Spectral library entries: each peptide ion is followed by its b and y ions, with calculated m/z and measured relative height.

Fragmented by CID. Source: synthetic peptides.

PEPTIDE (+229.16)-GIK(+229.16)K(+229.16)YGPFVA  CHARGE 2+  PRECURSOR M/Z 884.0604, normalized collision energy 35
400.2757 30 b2
490.2660 10 y5
639.4311 250 b5++
653.3293 20 y6
667.9418 220 b6++
684.4262 40 y8++
716.4682 70 b7++
740.9683 40 y9++
757.5336 60 b3
790.0024 999 b8++
839.5366 719 b9++
1010.5872 60 y7
1114.7915 50 b4
1277.8549 40 b5
1334.8763 30 b6
1367.8451 40 y8
1480.9292 10 y9

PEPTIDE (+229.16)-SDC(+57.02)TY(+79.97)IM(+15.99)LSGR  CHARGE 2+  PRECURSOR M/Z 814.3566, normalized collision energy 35
232.1404 20 y2
317.2022 110 b1
319.1725 130 y3
432.2565 999 y4
468.2065 10 y7++
579.2919 100 y5
592.2598 90 b3
692.3760 60 y6
693.3075 60 b4
935.4056 40 y7
936.3372 140 b5
1036.4534 70 y8
1049.4213 260 b6
1196.4840 370 y9
1309.5406 160 b8
1311.5109 100 y10
1396.5728 10 b9
1453.5942 100 b10

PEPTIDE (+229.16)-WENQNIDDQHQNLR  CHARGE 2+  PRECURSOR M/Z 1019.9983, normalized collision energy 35
402.2459 20 y3
416.2495 80 b1
513.2416 30 y8++
530.3045 40 y4
545.2921 150 b2
659.3350 70 b3
667.3634 90 y5
755.3496 30 b10++
787.3936 120 b4
795.4220 999 y6
819.3789 50 b11++
876.4004 100 b12++
901.4365 210 b5
910.4490 739 y7
932.9424 100 b13++
1025.4760 40 y8
1129.5476 669 b7
1138.5599 80 y9
1244.5745 819 b8
1252.6029 110 y10
1372.6331 90 b9
1380.6615 30 y11
1494.7043 140 y12
1509.6920 40 b10
1623.7469 70 y13
1637.7506 20 b11
1751.7935 20 b12
1864.8776 60 b13

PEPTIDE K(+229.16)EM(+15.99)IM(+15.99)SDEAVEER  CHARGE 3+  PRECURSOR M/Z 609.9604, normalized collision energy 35
266.6399 266 y4++
304.1616 266 y2
317.6752 133 b3++
374.2173 200 b4++
433.2041 733 y3
447.7350 999 b5++
467.7093 67 y8++
487.3078 266 b2
491.2510 333 b6++
532.2725 799 y4
541.2269 466 y9++
548.7645 533 b7++
597.7690 599 y10++
603.3097 266 y5
634.3431 466 b3
648.8043 666 b9++
671.2867 133 y11++
698.3385 799 b10++
732.3522 266 y6
747.4272 266 b4
762.8598 400 b11++
827.3811 200 b12++
847.3792 200 y7
934.4113 533 y8
1081.4467 200 y9

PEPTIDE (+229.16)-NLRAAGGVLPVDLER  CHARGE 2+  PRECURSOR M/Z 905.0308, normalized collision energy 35
344.2131 40 b1
417.2456 519 y3
457.2972 30 b2
470.7767 30 y8++
484.7956 30 b8++
527.7982 10 y10++
532.2725 50 y4
541.3376 30 b9++
589.8640 40 b10++
598.8353 10 y12++
613.3983 70 b3
631.3409 50 y5
639.3982 30 b11++
676.8859 40 y13++
684.4354 70 b4
696.9117 270 b12++
728.3937 90 y6
733.4279 70 y14++
753.4537 80 b13++
755.4725 30 b5
812.4940 70 b6
817.9750 140 b14++
841.4778 210 y7
869.5154 519 b7
940.5462 70 y8
968.5839 80 b8
997.5677 20 y9
1054.5891 70 y10
1081.6680 140 b9
1125.6262 60 y11
1178.7207 20 b10
1196.6633 160 y12
1277.7891 110 b11
1392.8160 999 b12
1465.8485 30 y14
1505.9001 20 b13
1634.9427 270 b14

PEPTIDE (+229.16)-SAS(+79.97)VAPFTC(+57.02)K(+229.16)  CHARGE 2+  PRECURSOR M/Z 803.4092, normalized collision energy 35
317.2022 50 b1
376.2757 90 y1
388.2393 110 b2
536.3064 70 y2
555.2377 30 b3
609.7932 10 y8++
637.3541 80 y3
645.3118 50 y9++
654.3062 20 b4
725.3433 529 b5
784.4225 40 y4
881.4752 999 y5
952.5123 440 y6
969.4644 40 b7
1051.5808 340 y7
1218.5791 30 y8
1230.5427 20 b9
1289.6162 10 y9